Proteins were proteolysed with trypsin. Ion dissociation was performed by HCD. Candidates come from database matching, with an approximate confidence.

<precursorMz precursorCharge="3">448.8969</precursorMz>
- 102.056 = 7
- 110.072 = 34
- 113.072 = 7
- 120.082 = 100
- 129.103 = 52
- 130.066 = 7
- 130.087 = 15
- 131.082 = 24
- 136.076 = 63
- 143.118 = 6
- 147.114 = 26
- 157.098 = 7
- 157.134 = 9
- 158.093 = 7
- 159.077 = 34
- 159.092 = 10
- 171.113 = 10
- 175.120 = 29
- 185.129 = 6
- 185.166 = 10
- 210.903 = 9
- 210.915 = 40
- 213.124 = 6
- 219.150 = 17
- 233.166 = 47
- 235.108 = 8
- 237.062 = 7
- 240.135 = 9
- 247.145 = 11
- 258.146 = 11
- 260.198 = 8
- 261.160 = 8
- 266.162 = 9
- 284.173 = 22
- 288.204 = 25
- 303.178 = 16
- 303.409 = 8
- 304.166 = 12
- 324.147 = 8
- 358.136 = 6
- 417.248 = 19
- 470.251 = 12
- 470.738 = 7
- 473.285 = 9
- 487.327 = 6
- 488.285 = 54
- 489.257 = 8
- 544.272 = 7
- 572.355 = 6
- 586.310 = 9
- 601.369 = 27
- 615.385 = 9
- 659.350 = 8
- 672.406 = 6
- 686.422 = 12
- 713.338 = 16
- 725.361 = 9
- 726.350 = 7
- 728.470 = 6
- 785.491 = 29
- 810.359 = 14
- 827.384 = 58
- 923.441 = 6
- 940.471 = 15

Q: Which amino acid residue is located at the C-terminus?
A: K, lysine.

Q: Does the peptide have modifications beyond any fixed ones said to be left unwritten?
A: None to report.

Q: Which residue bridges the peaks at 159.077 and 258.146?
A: That is a gap of 99.069, so it matches valine (V) (residue mass 99.068).

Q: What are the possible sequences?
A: TGVFINNEWHK (prob. 99%)

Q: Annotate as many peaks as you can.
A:
imm E	102.056
imm H	110.072
imm F	120.082
y1-H2O	129.103
y1-NH3	130.087
a2	131.082
y1	147.114
b2	159.077
imm W	159.092
b3-H2O	240.135
b3	258.146
y2-H2O	266.162
y2	284.173
int GVF	304.166
int NNE	358.136
y3	470.251
y7++	470.738
y8++	544.272
y5	713.338
y6-NH3	810.359
y6	827.384
y7-NH3	923.441
y7	940.471

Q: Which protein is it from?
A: aldehyde dehydrogenase (NAD(+)) (Q4QPQ0), residues 83 to 93 (shared; other genes: 2).

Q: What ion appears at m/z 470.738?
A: Ion y7++ is the peak at m/z 470.738: the last 7 residues (INNEWHK), charge 2+.

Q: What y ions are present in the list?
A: y1, y2, y3, y5, y6, y7 and y8.

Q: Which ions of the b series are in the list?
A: b2 and b3.